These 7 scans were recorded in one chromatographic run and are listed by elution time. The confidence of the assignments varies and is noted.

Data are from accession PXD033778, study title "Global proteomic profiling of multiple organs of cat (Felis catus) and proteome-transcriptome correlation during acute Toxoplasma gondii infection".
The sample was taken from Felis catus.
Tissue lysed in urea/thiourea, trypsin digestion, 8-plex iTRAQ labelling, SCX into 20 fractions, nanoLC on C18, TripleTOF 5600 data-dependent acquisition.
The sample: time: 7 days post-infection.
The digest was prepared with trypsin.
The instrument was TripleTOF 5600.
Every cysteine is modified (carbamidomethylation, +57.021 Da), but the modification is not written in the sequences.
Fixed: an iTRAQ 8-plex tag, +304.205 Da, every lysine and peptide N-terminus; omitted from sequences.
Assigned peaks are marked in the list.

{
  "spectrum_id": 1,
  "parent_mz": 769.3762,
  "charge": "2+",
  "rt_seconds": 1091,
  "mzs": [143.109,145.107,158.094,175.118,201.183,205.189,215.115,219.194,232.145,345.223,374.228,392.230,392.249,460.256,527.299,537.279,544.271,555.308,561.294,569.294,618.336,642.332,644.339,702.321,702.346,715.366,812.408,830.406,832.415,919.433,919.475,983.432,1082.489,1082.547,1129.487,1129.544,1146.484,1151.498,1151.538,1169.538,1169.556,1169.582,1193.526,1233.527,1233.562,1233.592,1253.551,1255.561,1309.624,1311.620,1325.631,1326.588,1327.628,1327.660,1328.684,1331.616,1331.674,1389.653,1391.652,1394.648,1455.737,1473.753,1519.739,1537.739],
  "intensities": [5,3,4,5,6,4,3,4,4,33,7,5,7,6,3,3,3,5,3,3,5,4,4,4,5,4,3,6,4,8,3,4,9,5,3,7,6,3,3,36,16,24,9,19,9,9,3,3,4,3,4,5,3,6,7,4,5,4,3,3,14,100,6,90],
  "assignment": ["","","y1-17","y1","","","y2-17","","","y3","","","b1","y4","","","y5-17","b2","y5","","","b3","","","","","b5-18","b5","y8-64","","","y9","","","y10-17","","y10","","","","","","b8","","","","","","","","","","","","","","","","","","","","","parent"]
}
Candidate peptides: {"SYSSTM(+15.99)TDLGR": "confident"}
Share of listed intensity explained: 33%
Backbone bonds with an ion: 8 of 10
From protein: Sorbin and SH3 domain containing 2 (SORBS2, A0ABI7X4B2)

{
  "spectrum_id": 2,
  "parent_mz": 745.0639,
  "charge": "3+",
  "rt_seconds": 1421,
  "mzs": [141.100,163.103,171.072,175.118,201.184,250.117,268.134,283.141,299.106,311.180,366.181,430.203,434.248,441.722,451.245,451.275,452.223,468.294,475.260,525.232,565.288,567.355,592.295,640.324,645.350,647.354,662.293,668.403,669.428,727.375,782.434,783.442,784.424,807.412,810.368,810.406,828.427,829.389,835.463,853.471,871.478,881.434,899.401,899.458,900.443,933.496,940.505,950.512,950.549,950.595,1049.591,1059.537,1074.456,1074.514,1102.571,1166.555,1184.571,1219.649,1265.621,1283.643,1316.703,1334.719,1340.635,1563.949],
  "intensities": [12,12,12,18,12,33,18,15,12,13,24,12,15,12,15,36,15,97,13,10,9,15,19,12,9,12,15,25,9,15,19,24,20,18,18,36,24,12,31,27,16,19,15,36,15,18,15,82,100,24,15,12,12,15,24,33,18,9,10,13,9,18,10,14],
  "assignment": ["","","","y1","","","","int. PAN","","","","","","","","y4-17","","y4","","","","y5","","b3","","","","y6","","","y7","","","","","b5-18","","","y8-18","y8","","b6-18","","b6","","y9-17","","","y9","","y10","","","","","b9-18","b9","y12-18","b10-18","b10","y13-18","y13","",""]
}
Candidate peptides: {"M(+15.99)STSTAPSTVPANTVPPVR": "probable"}
Share of listed intensity explained: 47%
Backbone bonds with an ion: 10 of 18
From protein: Caspase recruitment domain-containing protein (MAVS, A0ABI8AKZ1)

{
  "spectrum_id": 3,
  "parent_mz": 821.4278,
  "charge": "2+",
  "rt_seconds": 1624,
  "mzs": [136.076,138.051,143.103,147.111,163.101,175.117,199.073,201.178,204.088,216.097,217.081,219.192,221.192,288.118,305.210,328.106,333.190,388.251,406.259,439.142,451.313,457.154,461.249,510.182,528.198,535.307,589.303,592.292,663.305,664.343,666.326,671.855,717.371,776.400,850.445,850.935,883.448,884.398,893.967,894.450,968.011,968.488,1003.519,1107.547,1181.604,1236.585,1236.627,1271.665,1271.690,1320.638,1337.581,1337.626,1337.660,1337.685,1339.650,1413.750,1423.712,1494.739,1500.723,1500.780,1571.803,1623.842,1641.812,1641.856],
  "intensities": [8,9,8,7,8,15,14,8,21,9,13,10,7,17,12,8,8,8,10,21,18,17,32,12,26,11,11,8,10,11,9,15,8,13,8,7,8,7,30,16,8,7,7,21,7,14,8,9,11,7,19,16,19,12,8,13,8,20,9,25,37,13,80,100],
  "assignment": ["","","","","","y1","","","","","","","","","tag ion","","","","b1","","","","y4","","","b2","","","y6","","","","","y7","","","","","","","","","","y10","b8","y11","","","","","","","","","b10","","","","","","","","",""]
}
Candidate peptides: {"TEMVTISDASQR": "probable"}
Share of listed intensity explained: 16%
Backbone bonds with an ion: 7 of 11
From protein: FERM domain-containing protein (EPB41L2, A0ABI7X4X9)

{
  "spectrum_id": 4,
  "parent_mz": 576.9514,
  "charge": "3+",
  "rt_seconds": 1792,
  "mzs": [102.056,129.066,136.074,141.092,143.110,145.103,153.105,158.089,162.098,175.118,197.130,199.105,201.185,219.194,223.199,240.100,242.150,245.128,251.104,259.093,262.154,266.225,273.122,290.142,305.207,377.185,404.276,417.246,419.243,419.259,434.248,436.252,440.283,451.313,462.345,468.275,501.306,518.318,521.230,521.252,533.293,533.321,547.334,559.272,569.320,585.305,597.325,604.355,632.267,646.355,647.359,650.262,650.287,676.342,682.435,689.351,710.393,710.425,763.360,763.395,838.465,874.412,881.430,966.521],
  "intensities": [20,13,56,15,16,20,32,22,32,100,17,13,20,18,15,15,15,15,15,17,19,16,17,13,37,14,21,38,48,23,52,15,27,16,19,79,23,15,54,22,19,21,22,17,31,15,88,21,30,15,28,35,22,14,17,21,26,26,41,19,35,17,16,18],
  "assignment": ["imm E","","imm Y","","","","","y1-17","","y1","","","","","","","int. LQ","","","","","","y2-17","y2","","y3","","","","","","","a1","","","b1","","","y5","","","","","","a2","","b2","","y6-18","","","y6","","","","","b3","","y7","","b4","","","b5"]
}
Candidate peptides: {"YELQQLEGSSDR": "confident"}
Share of listed intensity explained: 43%
Backbone bonds with an ion: 10 of 11
From protein: Zinc-hook domain-containing protein (RAD50, A0ABI7ZEA7)

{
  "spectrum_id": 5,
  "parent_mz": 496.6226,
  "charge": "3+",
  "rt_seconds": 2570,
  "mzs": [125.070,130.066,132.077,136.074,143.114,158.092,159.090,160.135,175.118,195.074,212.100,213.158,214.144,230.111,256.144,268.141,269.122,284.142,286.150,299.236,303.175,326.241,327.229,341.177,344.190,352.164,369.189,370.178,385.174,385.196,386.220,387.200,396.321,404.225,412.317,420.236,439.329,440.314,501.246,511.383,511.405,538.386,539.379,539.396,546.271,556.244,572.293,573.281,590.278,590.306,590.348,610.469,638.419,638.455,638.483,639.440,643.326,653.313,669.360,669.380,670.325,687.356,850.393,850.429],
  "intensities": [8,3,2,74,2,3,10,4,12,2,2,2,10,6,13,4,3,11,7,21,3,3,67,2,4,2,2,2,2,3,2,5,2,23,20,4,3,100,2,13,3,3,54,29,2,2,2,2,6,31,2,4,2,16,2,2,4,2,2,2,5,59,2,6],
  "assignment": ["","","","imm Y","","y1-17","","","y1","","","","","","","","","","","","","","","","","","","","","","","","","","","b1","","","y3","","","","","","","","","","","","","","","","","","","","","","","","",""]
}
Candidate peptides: {"DVELLIYYR": "possible"}

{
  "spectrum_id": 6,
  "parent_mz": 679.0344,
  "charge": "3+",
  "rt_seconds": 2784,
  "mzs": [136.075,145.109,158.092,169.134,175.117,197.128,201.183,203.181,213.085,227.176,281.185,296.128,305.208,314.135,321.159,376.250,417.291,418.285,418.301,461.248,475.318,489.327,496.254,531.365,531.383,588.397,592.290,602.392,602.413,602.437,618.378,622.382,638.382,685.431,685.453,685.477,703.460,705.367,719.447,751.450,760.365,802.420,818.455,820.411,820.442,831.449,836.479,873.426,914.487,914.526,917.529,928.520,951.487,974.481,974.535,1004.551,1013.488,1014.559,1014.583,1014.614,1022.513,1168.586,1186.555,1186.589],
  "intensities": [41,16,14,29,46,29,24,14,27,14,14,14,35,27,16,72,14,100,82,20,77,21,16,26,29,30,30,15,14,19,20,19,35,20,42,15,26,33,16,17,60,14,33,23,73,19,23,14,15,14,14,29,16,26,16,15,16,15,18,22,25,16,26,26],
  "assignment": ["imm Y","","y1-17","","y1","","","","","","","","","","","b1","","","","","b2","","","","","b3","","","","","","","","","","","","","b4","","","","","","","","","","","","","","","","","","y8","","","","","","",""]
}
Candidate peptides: {"AVIMFGVPYVYTQSR": "likely"}

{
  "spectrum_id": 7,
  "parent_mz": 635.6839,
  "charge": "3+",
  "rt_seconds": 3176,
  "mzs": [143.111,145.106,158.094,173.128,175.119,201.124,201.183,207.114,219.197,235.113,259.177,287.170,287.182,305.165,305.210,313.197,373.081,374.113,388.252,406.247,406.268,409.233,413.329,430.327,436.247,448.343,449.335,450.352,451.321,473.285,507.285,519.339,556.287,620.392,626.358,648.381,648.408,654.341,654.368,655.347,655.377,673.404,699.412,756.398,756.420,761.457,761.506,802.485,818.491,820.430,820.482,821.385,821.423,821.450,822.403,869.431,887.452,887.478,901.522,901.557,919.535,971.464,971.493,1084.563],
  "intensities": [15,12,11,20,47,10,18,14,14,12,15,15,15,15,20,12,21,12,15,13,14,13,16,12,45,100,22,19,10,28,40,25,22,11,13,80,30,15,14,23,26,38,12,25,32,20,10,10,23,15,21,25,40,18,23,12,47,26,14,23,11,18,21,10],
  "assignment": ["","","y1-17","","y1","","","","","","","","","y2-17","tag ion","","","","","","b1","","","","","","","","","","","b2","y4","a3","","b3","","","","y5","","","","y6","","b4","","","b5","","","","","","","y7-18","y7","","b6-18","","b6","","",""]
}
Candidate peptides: {"TLELGTVMTVFSFR": "confident"}
Share of listed intensity explained: 30%
Backbone bonds with an ion: 11 of 13
From protein: Phosphoinositide phospholipase C (PLCG2, A0ABI7WHM1)